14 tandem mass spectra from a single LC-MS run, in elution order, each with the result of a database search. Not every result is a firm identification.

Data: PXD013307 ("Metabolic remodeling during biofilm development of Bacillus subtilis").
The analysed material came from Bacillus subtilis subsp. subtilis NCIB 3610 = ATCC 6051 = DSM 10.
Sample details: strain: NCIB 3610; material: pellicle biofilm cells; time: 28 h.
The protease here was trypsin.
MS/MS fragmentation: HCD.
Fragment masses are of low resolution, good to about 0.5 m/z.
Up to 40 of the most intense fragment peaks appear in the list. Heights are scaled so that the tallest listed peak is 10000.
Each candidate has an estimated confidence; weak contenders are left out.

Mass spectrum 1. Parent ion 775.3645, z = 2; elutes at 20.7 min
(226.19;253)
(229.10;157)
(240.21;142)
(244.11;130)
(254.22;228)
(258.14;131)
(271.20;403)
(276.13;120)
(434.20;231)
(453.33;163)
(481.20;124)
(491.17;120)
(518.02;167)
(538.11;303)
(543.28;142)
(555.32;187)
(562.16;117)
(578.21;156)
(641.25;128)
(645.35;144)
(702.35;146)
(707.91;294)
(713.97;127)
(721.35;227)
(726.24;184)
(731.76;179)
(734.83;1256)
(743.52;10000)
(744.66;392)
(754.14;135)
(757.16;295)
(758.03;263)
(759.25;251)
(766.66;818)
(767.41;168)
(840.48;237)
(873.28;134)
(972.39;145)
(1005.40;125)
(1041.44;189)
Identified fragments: y4 = 434.20; b2 = 271.20; b5 = 538.11; b2-NH3 = 254.22; a8 = 840.48; parent-H2O++ = 766.66
Proposed peptide: RNPIGSENM(ox)TGMAR (85%) / RNPIGSENMTGM(ox)AR (5%)
Localization is not certain.
Mods: oxidation on M9
From protein: Adenylosuccinate lyase (purB, P12047)
Residues the ladder does not order: R1-N2, P3-G5, S6-T10, G11-R14

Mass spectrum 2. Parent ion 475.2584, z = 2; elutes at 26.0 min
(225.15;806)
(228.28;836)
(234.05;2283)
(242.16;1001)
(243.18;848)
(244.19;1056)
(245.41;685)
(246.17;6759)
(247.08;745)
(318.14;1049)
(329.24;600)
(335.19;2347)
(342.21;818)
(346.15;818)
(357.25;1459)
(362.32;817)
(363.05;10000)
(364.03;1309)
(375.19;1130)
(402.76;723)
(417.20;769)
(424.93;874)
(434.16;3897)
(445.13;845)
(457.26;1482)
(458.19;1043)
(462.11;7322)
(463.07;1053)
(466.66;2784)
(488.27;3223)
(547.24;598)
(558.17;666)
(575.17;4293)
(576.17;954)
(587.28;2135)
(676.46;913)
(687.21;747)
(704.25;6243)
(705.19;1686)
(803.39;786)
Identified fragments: y2 = 246.17; y3 = 375.19; y4 = 488.27; y5 = 587.28; b3 = 363.05; b4 = 462.11; b5 = 575.17; b6 = 704.25; b7 = 803.39; b3-NH3 = 346.15; b4-NH3 = 445.13; b5-NH3 = 558.17; b6-NH3 = 687.21; a3 = 335.19; a5 = 547.24; b3 isotope = 364.03; b4 isotope = 463.07; b5 isotope = 576.17; b6 isotope = 705.19
Proposed peptide: (pyro)-QNHVLEVK (99%)
Mods: cyclisation to pyroglutamate on the N-terminus
From protein: Phosphate import ATP-binding protein PstB 2 (pstB2, P46341)
Residues the ladder does not order: Q1-H3

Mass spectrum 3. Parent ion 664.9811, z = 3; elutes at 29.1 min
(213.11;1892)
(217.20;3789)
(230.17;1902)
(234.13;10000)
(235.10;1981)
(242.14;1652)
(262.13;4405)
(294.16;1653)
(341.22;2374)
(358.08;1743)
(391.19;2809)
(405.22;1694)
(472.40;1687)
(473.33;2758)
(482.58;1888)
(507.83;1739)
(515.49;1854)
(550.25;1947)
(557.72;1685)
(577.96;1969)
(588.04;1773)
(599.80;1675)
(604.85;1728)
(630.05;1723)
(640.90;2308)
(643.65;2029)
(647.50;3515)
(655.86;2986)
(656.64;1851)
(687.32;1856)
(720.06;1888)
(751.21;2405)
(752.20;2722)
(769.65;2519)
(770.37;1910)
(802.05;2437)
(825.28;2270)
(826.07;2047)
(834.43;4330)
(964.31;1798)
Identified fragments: y2 = 294.16; y6 = 751.21; y12+++ = 482.58; y14++ = 802.05; b2 = 262.13; b3 = 391.19; y3-NH3 = 405.22; b13-H2O++ = 720.06; a2 = 234.13
Proposed peptide: NFETGHGRFPVVDDQM(ox)K (85%)
Mods: oxidation on M16
From protein: Uncharacterized protein YtoI (ytoI, O34921)
Residues the ladder does not order: N1-F2, T4-G5, H6-V11, V12-Q15, M16-K17

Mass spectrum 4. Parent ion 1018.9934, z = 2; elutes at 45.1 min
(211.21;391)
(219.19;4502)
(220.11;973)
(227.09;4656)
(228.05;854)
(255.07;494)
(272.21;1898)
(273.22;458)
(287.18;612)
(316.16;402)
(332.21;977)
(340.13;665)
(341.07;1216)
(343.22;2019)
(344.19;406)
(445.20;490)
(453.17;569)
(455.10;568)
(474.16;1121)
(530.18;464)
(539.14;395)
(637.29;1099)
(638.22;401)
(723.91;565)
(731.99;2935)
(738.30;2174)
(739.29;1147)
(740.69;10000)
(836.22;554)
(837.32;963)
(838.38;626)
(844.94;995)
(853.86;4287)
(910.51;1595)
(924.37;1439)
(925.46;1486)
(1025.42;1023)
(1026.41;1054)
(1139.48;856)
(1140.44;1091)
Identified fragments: y2 = 272.21; y3 = 343.22; y4 = 474.16; y6 = 738.30; y7 = 837.32; y8 = 924.37; y9 = 1025.42; y10 = 1139.48; y13++ = 740.69; y15++ = 853.86; b2 = 219.19; b3 = 332.21; y2-NH3 = 255.07; a5 = 530.18; y5 or b6-H2O = 637.29; y6 isotope = 739.29; y7 isotope = 838.38
Proposed peptide: FALPEPENNTSVTYMAPR (99%)
Mods: none
From protein: Plipastatin synthase subunit B (ppsB, P39846)
Residues the ladder does not order: F1-A2, P4-E5, P6-N8, T13-Y14, P17-R18

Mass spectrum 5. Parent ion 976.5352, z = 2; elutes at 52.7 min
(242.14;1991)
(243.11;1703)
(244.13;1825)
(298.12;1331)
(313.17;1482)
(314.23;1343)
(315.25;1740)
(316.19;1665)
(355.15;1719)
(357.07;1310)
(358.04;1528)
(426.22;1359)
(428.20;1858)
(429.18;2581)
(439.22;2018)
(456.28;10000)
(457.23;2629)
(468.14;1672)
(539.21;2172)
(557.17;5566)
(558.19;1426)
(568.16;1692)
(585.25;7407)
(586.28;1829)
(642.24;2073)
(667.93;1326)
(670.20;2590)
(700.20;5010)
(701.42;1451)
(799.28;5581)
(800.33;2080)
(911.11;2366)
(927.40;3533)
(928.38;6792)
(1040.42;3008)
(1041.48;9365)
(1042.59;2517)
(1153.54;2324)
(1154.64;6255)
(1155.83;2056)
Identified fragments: y4 = 456.28; y5 = 585.25; y6 = 700.20; y7 = 799.28; y8 = 927.40; y9 = 1040.42; y10 = 1153.54; b4 = 429.18; b6 = 557.17; b7 = 670.20; y4-NH3 = 439.22; y5-NH3 = 568.16; b6-H2O = 539.21; a7 = 642.24; y4 isotope = 457.23; b6 isotope = 558.19; y5 isotope = 586.28; y7 isotope = 800.33
Proposed peptide: ALEDAGIQIIQVDEPALR selected as M+1 (90%)
Mods: none
Residues the ladder does not order: A1-D4, A5-G6, P15-R18

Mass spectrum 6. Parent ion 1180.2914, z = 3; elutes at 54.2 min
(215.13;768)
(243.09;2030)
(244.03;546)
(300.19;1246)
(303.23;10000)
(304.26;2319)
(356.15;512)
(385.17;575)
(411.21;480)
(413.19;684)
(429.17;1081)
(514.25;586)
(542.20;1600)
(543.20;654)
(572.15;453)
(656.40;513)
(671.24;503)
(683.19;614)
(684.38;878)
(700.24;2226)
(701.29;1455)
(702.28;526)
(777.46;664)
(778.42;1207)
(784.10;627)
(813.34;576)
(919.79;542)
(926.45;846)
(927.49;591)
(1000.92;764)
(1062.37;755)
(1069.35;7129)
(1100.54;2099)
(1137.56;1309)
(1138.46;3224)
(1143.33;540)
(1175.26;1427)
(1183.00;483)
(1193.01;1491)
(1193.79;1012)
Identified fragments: y2 = 303.23; y5 = 572.15; y6 = 700.24; y9 = 1100.54; y14++ = 777.46; y20++ = 1137.56; b2 = 243.09; b3 = 356.15; b4 = 413.19; b5 = 542.20; b9 = 926.45; b11 = 1138.46; a2 = 215.13; a4 = 385.17; a5 = 514.25; b5 isotope = 543.20; b9 isotope = 927.49
Proposed peptide: IELGEIEAALVQHPQLEDAAVIVREDQPGDKR (90%)
Mods: none
From protein: Dimodular nonribosomal peptide synthase (dhbF, P45745)
Residues the ladder does not order: I1-E2, I6-A9, L10-V11, H13-D18, A19-V23, R24-D26, P28-D30, K31-R32

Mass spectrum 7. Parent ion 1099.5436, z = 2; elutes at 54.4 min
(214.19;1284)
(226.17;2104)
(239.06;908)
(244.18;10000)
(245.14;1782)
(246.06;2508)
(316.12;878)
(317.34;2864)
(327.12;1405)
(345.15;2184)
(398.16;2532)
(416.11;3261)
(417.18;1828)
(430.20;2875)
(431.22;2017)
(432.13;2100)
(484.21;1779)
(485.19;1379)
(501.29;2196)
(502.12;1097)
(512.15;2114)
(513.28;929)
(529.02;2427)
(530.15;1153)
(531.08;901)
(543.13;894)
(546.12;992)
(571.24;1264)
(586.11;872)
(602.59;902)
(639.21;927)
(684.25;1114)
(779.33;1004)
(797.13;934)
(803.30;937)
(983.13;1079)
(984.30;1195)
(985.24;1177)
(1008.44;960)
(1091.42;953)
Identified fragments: y2 = 244.18; y4 = 432.13; b3 = 316.12; b4 = 430.20; b5 = 529.02; y2-H2O = 226.17; b5-NH3 = 512.15; a5 = 501.29; b5-NH3 isotope = 513.28; b5 isotope = 530.15
Proposed peptide: IAMNVIGSWPNHAMMLGMPK (90%)
Mods: none
From protein: Phenolic acid decarboxylase (bsdC, P94405)
Residues the ladder does not order: I1-M3, I6-L16, G17-M18, P19-K20

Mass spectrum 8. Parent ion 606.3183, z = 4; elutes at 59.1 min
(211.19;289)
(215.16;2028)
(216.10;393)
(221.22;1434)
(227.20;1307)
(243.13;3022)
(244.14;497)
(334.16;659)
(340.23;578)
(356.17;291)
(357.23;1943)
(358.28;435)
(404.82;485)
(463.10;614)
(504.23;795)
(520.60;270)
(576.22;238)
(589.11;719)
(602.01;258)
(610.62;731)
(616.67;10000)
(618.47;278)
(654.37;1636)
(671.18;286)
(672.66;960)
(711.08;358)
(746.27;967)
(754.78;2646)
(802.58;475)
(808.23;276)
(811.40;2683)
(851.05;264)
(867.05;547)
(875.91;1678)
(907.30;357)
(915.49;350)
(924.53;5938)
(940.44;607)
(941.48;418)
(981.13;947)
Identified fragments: y3 = 357.23; y4 = 504.23; y7 = 940.44; y11++ = 711.08; y12++ = 754.78; y13++ = 811.40; y14++ = 875.91; y15+++ = 616.67; y16+++ = 654.37; b2 = 221.22; b3 = 334.16; b4 = 463.10; b5 = 576.22; b8 = 915.49; y2-NH3 = 243.13; y3-NH3 = 340.23; y3 isotope = 358.28; y7 isotope = 941.48
Proposed peptide: GYIELPELSEDHVWHLFPIK (99%)
Mods: none
From protein: 3-oxo-glucose-6-phosphate:glutamate aminotransferase (ntdA, O07566)
Residues the ladder does not order: G1-Y2, E10-V13, W14-L16, P18-K20

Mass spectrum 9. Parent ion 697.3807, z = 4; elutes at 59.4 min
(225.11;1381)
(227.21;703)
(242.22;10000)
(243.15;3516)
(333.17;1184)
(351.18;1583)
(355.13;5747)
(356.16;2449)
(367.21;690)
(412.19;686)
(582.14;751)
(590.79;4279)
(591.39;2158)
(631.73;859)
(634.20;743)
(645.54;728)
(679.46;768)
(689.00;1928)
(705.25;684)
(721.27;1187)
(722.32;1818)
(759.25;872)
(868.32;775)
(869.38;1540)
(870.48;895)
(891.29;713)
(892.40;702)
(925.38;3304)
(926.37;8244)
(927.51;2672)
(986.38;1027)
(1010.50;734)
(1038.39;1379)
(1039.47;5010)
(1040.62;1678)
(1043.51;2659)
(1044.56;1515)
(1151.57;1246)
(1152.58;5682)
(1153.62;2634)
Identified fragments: y5 = 634.20; y6 = 705.25; y8 = 891.29; b4 = 367.21; y2-H2O = 242.22
Proposed peptide: VPLGVVGMIYEARPNVTVDAATLC(cam)LK (60%)

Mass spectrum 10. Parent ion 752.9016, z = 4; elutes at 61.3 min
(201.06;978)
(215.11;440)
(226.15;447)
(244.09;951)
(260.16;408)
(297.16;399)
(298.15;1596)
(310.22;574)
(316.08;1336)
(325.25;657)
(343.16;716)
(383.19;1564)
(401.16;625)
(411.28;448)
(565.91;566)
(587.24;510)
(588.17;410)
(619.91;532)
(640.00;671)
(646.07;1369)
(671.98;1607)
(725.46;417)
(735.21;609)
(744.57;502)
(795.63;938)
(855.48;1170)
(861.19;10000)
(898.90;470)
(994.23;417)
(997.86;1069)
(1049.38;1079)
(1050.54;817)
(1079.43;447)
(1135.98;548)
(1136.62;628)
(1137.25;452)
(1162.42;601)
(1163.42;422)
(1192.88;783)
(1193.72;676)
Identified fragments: y2 = 260.16; y5 = 587.24; y12++ = 671.98; y17++ = 994.23; y20++ = 1135.98; y21++ = 1192.88; y21+++ = 795.63; y23+++ = 861.19; b2 = 201.06; b3 = 316.08; y3-H2O = 343.16; b3-H2O = 298.15; b4-H2O = 411.28; a4 = 401.16
Proposed peptide: EADIPVINGLTDKYHPC(cam)QALADLLTIK (90%)
Mods: carbamidomethylation on C17
From protein: Ornithine carbamoyltransferase (argF, P18186)
Residues the ladder does not order: E1-A2, P5-V6, N8-L10, T11-H15, P16-D22, L23-T25, I26-K27

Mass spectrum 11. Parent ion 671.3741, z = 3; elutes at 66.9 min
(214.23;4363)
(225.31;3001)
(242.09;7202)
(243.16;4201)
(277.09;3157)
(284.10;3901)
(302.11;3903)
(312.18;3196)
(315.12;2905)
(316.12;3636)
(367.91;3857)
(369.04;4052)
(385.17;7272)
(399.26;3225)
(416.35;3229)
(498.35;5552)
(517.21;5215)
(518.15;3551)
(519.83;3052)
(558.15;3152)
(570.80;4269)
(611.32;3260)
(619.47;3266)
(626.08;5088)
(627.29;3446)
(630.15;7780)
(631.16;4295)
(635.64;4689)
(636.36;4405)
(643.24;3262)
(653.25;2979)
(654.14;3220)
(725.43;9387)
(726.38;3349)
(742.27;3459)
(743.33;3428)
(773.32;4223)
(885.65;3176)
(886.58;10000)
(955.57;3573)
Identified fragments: y3 = 385.17; y4 = 498.35; y5 = 611.32; y6 = 725.43; y8 = 955.57; b7 = 643.24; y13++ or b8 = 742.27; y6 isotope = 726.38
Proposed peptide: IGSASLNVPAM(ox)VMNLLPLR (65%) / IGSASLNVPAMVM(ox)NLLPLR (25%)
Localization is not certain.
From protein: Dimodular nonribosomal peptide synthase (dhbF, P45745)

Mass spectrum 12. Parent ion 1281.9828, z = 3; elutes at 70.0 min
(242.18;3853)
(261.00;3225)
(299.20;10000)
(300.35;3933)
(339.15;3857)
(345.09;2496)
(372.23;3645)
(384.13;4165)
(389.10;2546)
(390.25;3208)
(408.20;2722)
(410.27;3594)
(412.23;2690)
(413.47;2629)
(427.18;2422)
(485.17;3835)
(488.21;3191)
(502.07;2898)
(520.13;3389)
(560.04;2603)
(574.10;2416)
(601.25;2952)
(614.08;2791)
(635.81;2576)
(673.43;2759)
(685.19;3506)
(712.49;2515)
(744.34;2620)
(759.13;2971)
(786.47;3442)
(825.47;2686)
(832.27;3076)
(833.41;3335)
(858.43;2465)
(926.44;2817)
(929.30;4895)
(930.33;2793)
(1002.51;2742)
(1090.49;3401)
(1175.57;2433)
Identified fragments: y4 = 488.21; y5 = 601.25; y7 = 832.27; y9 = 1002.51; b4 = 502.07; b6 = 759.13; b8 = 929.30; y6-NH3 = 744.34; b5-NH3 = 614.08; b8 isotope = 930.33
Proposed peptide: QEIMEQVAPLGPAYQAGTM(ox)AGNPASILSGIAC(cam)LEVLK (60%)

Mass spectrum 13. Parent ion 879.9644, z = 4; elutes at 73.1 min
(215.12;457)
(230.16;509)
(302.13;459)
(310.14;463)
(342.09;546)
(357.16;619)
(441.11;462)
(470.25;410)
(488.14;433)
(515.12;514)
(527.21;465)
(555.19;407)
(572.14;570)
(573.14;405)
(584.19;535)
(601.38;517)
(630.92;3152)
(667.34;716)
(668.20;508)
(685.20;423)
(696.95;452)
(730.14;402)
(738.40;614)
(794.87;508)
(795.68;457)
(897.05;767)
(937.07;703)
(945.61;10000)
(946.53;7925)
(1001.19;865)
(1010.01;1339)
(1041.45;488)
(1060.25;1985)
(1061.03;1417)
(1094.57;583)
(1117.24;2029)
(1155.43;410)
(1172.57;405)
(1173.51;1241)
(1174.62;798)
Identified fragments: y4 = 515.12; y13++ = 738.40; y14++ = 794.87; y16++ = 897.05; y17++ = 945.61; y17+++ = 630.92; y18++ = 1010.01; y19++ = 1060.25; y21++ = 1173.51; b6 = 572.14; b7 = 685.20; b10 = 1041.45; b11 = 1172.57; b5-H2O = 441.11; b6-NH3 = 555.19; b11-NH3 = 1155.43
Proposed peptide: GLSSNILNELMILTQPGFLQQYSGGALRPNER (90%)
Mods: none
From protein: Protein-arginine kinase (mcsB, P37570)
Residues the ladder does not order: G1-I6, N8-L10, G17-F18, Q20-R28, P29-R32

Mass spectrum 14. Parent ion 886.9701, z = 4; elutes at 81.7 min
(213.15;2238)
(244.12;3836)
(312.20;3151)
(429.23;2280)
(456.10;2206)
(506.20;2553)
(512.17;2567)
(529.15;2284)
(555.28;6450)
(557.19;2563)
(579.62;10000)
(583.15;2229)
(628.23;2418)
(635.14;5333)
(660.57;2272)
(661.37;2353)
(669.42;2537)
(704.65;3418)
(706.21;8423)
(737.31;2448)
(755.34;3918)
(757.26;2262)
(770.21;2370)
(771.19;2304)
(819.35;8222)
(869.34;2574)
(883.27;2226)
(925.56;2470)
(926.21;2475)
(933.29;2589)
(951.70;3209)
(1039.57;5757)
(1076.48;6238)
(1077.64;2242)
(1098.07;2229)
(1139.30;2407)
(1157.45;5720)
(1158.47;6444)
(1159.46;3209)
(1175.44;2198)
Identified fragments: y2 = 244.12; y7 = 757.26; y11 = 1157.45; y17++ = 925.56; y22++ = 1139.30; b2 = 213.15; b4 = 456.10; b5 = 555.28; b7 = 755.34; b7-H2O = 737.31
Proposed peptide: LVENVSLPVFAVSLGAVESILSYPATMSHAAM(ox)PK (70%) / LVENVSLPVFAVSLGAVESILSYPATM(ox)SHAAMPK (15%)
Localization is not certain.
From protein: Cystathionine beta-lyase MetC (metC, O31632)